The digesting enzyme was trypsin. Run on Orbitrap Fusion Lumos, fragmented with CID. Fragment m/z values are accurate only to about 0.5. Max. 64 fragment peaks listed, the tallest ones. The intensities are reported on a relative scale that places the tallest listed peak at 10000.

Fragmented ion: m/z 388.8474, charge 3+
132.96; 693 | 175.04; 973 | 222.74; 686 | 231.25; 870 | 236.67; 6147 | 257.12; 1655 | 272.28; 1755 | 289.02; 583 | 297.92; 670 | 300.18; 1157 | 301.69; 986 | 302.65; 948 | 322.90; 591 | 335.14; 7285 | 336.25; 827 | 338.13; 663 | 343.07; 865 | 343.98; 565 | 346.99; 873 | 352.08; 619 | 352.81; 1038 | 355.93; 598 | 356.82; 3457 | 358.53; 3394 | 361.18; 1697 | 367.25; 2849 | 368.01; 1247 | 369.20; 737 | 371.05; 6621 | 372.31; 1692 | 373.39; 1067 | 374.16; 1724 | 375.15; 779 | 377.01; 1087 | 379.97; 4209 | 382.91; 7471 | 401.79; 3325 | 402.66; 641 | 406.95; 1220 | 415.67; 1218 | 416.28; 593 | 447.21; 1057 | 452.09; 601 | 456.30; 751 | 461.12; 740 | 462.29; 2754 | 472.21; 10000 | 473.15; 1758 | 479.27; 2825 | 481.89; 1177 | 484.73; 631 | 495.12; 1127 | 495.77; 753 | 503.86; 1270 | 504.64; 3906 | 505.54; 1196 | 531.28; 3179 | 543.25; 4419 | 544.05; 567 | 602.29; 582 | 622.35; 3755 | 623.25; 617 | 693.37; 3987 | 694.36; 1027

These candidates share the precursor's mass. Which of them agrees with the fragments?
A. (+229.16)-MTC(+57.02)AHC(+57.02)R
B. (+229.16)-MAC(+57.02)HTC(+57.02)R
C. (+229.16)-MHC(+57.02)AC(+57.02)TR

Option A: (+229.16)-MTC(+57.02)AHC(+57.02)R.

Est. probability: 99%
Ion assignments: y1 +R = 175.04; y2 +C(+57.02) = 335.14; y3 +H = 472.21; y3²⁺ = 236.67; y4 +A = 543.25; y4²⁺ = 272.28; y5²⁺ +C(+57.02) = 352.08; b1 +(+229.16)-M = 361.18; b2 +T = 462.29; b3 +C(+57.02) = 622.35; b4 +A = 693.37; b5²⁺ +H = 415.67; b6²⁺ +C(+57.02) = 495.77; b4-H2O²⁺ = 338.13; parent-H2O³⁺ = 382.91; y3+i = 473.15; b3+i = 623.25; b4+i = 694.36